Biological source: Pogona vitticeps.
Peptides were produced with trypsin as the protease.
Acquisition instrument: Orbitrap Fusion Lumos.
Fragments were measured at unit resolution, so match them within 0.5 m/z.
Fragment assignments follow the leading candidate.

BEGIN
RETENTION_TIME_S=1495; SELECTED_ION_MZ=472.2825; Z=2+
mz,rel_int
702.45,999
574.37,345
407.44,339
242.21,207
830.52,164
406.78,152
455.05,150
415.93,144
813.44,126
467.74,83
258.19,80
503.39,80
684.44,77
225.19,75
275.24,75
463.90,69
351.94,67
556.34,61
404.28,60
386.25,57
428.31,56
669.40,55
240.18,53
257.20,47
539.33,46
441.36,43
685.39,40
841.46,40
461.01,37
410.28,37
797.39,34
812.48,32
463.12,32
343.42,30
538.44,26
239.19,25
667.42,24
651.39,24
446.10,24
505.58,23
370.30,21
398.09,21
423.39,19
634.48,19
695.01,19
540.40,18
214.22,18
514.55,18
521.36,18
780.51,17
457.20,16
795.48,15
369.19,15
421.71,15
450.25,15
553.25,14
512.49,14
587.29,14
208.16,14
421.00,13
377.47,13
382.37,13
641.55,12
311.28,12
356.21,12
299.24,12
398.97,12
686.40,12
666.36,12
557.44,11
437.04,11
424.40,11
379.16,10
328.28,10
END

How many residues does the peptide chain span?
It has 8 residues.

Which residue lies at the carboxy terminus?
It is lysine (K).

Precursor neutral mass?
That works out to 942.550 Da: (m/z − 1.00728) × 2.

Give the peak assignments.
225.19 = b2-17; 242.21 = b2; 257.20 = y2-18; 258.19 = y2-17; 275.24 = y2; 370.30 = b3; 386.25 = y3-18; 404.28 = y3; 406.78 = y7-18^2; 415.93 = y7^2; 441.36 = b4; 503.39 = y4; 556.34 = y5-18; 557.44 = y5-18 M+1; 574.37 = y5; 651.39 = b6-18; 669.40 = b6; 684.44 = y6-18; 702.45 = y6; 797.39 = b7; 812.48 = y7-18; 813.44 = y7-17; 830.52 = y7

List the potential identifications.
IQKAVEQK [0.99]

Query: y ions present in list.
y2, y3, y4, y5, y6 and y7.

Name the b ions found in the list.
b2, b3, b4, b6 and b7.